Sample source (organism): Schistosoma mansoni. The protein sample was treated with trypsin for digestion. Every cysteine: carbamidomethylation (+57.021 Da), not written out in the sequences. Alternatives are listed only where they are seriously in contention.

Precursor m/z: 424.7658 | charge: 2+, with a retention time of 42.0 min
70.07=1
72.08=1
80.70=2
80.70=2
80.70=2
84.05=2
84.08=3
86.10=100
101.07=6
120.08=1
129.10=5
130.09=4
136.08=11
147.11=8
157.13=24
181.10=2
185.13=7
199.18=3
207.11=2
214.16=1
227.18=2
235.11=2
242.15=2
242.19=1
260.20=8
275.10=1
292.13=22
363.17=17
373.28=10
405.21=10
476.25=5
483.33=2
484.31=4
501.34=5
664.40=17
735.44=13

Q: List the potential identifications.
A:
- LAYQILK [0.99]

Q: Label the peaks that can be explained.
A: immonium Q-NH3 84.05, immonium K-NH3 84.08, immonium L/I 86.10, immonium Q 101.07, y1-H2O 129.10, y1-NH3 130.09, immonium Y 136.08, y1 147.11, a2 157.13, b2 185.13, int. IL-CO 199.18, int. AY-CO 207.11, int. QI-CO 214.16, int. IL 227.18, int. AY 235.11, int. QI 242.15, y2-H2O 242.19, y2 260.20, int. YQ 292.13, int. AYQ 363.17, y3 373.28, int. YQI 405.21, b4 476.25, y4-H2O 483.33, y4-NH3 484.31, y4 501.34, y5 664.40, y6 735.44

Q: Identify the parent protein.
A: Small ribosomal subunit protein eS19 (G4VR71), residues 133 to 139.